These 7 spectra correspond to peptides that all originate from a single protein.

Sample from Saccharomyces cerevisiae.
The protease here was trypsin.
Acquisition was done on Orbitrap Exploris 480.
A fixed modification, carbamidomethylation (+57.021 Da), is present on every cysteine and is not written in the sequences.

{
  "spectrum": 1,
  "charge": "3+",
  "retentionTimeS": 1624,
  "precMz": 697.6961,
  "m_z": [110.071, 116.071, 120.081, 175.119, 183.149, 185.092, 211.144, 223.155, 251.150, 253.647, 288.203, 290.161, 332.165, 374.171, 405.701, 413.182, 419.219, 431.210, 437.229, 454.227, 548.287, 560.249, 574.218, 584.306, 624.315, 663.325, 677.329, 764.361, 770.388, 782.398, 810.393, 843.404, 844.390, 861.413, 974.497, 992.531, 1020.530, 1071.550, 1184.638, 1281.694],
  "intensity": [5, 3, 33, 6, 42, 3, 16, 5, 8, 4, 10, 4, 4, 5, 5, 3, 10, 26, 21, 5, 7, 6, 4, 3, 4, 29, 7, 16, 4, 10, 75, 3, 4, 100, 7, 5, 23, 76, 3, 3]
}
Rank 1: HIWPEFPLPLPSEMEIR
Reliability: near certain, 99%
Fragment matches: 110.071 [imm(H)], 120.081 [imm(F)], 175.119 [y1], 183.149 [internal PL-28], 185.092 [internal PS], 211.144 [internal PL], 223.155 [a2], 251.150 [b2], 288.203 [y2], 332.165 [b5(2+)], 374.171 [y6-17(2+)], 405.701 [b6(2+)], 413.182 [internal WPE], 419.219 [b3-18], 431.210 [y7(2+)], 437.229 [b3], 454.227 [b7(2+)], 548.287 [y4], 560.249 [internal WPEF], 574.218 [internal PSEME], 584.306 [y10-17(2+)], 663.325 [b5], 677.329 [y5], 764.361 [y6], 782.398 [a6], 810.393 [b6], 843.404 [y7-18], 844.390 [y7-17], 861.413 [y7], 974.497 [y8], 992.531 [a8], 1020.530 [b8], 1071.550 [y9], 1184.638 [y10], 1281.694 [y11]

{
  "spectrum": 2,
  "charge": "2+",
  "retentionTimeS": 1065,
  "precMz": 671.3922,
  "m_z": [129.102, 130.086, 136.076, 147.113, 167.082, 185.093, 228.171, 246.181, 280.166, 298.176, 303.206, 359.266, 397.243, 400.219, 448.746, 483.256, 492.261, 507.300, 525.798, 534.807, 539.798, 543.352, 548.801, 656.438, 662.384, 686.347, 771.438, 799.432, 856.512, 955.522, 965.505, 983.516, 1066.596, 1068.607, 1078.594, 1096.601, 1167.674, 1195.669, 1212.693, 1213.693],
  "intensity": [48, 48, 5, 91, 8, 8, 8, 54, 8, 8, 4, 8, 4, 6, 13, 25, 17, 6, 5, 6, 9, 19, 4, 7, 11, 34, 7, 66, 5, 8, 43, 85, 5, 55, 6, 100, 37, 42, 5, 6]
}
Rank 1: ISERAELPSLVK
Reliability: near certain, 99%
Fragment matches: 129.102 [y1-18], 130.086 [y1-17], 147.113 [y1], 167.082 [internal PS-18], 185.093 [internal PS], 228.171 [y2-18], 246.181 [y2], 280.166 [internal LPS-18], 298.176 [internal LPS], 359.266 [y3], 397.243 [internal PSLV], 400.219 [b7(2+)], 448.746 [b8(2+)], 483.256 [b9-18(2+)], 492.261 [b9(2+)], 539.798 [b10-18(2+)], 543.352 [y5], 548.801 [b10(2+)], 656.438 [y6], 662.384 [precursor-18(2+)], 686.347 [b6], 771.438 [a7], 799.432 [b7], 856.512 [y8], 955.522 [a9], 965.505 [b9-18], 983.516 [b9], 1068.607 [a10], 1078.594 [b10-18], 1096.601 [b10], 1167.674 [a11], 1195.669 [b11]

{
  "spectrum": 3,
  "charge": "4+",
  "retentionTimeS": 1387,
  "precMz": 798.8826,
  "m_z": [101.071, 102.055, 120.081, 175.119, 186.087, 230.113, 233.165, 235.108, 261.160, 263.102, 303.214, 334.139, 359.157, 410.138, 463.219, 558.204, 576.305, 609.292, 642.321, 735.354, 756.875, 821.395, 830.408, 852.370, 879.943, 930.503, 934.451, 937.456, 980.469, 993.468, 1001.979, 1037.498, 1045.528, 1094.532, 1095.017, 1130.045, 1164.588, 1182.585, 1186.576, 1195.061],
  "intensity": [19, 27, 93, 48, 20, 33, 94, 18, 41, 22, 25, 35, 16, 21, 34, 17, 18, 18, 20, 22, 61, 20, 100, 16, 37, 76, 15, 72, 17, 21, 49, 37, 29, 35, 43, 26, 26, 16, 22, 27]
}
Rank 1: LFSDITQEANAEDVFTQTHDGPSGLSEKR
Reliability: near certain, 99%
Fragment matches: 101.071 [imm(Q)], 102.055 [imm(E)], 120.081 [imm(F)], 175.119 [y1], 186.087 [internal AN], 230.113 [internal TQ], 233.165 [a2], 235.108 [internal FS], 261.160 [b2], 303.214 [y2], 359.157 [internal TQE], 463.219 [b4], 576.305 [b5], 642.321 [y12(2+)], 756.875 [y14(2+)], 821.395 [y15-18(2+)], 830.408 [y15(2+)], 879.943 [y16(2+)], 930.503 [y9], 934.451 [b8], 937.456 [y17(2+)], 993.468 [y18-17(2+)], 1001.979 [y18(2+)], 1037.498 [y19(2+)], 1045.528 [y10], 1130.045 [y21(2+)], 1182.585 [y11]

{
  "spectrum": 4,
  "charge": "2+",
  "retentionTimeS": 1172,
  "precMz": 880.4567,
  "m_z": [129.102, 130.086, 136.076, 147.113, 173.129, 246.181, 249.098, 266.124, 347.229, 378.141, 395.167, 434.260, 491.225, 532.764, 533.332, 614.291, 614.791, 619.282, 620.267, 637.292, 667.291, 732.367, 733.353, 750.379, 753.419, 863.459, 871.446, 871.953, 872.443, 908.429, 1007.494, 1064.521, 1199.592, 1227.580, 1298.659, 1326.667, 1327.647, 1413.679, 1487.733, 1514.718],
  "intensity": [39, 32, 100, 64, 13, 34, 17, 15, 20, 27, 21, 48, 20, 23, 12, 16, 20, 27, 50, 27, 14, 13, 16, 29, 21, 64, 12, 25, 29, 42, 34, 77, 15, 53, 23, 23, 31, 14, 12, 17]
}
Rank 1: RYLTMNEVGYVSTVK
Reliability: near certain, 99%
Fragment matches: 129.102 [y1-18], 130.086 [y1-17], 136.076 [imm(Y)], 147.113 [y1], 246.181 [y2], 347.229 [y3], 434.260 [y4], 532.764 [b9(2+)], 533.332 [y5], 614.291 [b10(2+)], 614.791 [b10(2+) M+1], 753.419 [y7], 871.446 [precursor-18(2+)], 871.953 [precursor-17(2+)], 908.429 [b7], 1007.494 [b8], 1064.521 [b9], 1199.592 [a10], 1227.580 [b10], 1298.659 [a11], 1326.667 [b11], 1327.647 [y12], 1413.679 [b12], 1514.718 [b13]

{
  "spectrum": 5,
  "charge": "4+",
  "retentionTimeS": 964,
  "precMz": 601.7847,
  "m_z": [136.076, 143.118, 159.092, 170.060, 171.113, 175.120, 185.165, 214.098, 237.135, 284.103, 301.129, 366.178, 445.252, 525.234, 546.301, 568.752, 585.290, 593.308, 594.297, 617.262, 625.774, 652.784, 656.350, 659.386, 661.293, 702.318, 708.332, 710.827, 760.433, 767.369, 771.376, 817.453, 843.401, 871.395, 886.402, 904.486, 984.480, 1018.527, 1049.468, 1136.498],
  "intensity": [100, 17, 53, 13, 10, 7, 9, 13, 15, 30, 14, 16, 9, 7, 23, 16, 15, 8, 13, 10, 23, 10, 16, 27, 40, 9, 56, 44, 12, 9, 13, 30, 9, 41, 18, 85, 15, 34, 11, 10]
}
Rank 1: VHELNDYIVANSYDDTHRDK
Reliability: near certain, 99%
Fragment matches: 136.076 [imm(Y)], 143.118 [internal VA-28], 171.113 [internal VA], 237.135 [b2], 366.178 [b3], 525.234 [y8(2+)], 568.752 [y9(2+)], 593.308 [b5], 617.262 [y10-17(2+)], 625.774 [y10(2+)], 652.784 [y11-17(2+)], 656.350 [y5], 661.293 [y11(2+)], 702.318 [y12-17(2+)], 708.332 [b6], 710.827 [y12(2+)], 767.369 [y13(2+)], 771.376 [y6], 843.401 [a7], 871.395 [b7], 886.402 [y7], 984.480 [b8], 1049.468 [y8], 1136.498 [y9]

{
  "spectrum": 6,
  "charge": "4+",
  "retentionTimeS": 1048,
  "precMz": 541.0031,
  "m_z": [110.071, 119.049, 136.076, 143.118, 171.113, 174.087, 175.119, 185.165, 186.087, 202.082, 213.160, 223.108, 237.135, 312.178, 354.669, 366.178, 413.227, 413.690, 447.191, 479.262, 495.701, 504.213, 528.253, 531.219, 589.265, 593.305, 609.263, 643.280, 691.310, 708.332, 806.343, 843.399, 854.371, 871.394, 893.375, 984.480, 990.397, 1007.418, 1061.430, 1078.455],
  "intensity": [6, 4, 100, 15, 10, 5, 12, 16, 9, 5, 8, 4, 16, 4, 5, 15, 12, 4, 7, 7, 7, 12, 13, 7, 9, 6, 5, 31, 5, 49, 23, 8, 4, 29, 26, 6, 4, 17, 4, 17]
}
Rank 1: VHELNDYIVANSYDDTHR
Reliability: near certain, 99%
Fragment matches: 110.071 [imm(H)], 136.076 [imm(Y)], 143.118 [internal VA-28], 171.113 [internal VA], 174.087 [internal NS-28], 175.119 [y1], 185.165 [internal IV-28], 186.087 [internal AN], 202.082 [internal NS], 213.160 [internal IV], 237.135 [b2], 312.178 [y2], 354.669 [b6(2+)], 366.178 [b3], 413.227 [y3], 447.191 [y7(2+)], 479.262 [b4], 495.701 [y8-17(2+)], 504.213 [y8(2+)], 528.253 [y4], 531.219 [y9-17(2+)], 589.265 [y10(2+)], 593.305 [b5], 643.280 [y5], 691.310 [b6-17], 708.332 [b6], 806.343 [y6], 843.399 [a7], 854.371 [b7-17], 871.394 [b7], 893.375 [y7], 984.480 [b8], 990.397 [y8-17], 1007.418 [y8], 1061.430 [y9-17], 1078.455 [y9]

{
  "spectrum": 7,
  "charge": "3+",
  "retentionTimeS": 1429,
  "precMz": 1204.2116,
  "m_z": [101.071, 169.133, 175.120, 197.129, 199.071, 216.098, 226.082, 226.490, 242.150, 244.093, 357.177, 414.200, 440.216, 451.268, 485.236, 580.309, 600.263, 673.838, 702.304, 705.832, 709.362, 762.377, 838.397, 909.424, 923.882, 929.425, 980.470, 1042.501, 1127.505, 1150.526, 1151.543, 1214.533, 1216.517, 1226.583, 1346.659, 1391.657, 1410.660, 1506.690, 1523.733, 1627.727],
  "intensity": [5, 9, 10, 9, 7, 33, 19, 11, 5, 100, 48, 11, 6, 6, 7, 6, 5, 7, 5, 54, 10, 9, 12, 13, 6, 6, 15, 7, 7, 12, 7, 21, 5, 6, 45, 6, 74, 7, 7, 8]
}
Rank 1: NEIGADTEAEEGEEDKEIQIPVSM[Oxidation]AAEEEYLR
Reliability: near certain, 99%
Fragment matches: 101.071 [imm(Q)], 169.133 [internal PV-28], 175.120 [y1], 197.129 [internal PV], 216.098 [a2], 226.082 [b2-18], 242.150 [internal IQ], 244.093 [b2], 357.177 [b3], 414.200 [b4], 451.268 [y3], 485.236 [b5], 580.309 [y4], 600.263 [b6], 673.838 [y12-64(2+)], 705.832 [y12(2+)], 762.377 [y13(2+)], 838.397 [y6], 909.424 [y7], 923.882 [b17(2+)], 980.470 [y8], 1127.505 [y9], 1214.533 [y10], 1226.583 [y21(2+)], 1346.659 [y12-64], 1410.660 [y12], 1523.733 [y13], 1627.727 [y29(2+)]

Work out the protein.
DNA polymerase alpha-binding protein (CTF4, Q01454).

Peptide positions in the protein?
VHELNDYIVANSYDDTHR (173-190), VHELNDYIVANSYDDTHRDK (173-192), LFSDITQEANAEDVFTQTHDGPSGLSEKR (396-424), RYLTMNEVGYVSTVK (492-506), HIWPEFPLPLPSEMEIR (761-777), NEIGADTEAEEGEEDKEIQIPVSMAAEEEYLR (798-829), ISERAELPSLVK (901-912).

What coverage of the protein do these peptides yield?
13% of the protein: 125 of 927 residues.